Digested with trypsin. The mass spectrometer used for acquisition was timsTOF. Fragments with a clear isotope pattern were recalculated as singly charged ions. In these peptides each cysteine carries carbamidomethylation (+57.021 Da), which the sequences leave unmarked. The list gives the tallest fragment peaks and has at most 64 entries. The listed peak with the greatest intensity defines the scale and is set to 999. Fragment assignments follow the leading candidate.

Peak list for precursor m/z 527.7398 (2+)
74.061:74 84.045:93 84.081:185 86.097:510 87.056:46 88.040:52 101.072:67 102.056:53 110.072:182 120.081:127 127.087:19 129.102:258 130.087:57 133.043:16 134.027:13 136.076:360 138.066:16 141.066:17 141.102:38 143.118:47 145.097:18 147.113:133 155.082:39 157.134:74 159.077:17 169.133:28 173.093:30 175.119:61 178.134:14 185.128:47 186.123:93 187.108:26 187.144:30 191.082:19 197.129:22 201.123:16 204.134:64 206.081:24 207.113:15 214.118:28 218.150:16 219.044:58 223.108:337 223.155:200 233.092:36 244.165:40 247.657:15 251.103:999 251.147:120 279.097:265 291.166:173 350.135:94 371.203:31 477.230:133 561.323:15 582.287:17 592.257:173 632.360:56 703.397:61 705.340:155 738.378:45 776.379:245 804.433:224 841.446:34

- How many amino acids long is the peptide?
  A total of 10 residues.

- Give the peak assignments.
  y1: 147.113
y2: 204.134
y3: 291.166
y5: 477.230
y6: 592.257
y7: 705.340
y8: 776.379
b2: 279.097
b3: 350.135
y1-H2O: 129.102
y1-NH3: 130.087
y2-H2O: 186.123
y2-NH3: 187.108
a1: 88.040
a2: 251.103
AL-CO internal: 157.134
AL internal: 185.128
imm E-H2O: 84.045
imm K-NH3: 84.081
imm L/I: 86.097
imm E: 102.056
imm Y: 136.076

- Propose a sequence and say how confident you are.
  DYALDGESGK
Confidence: 0.99
Also possible: none found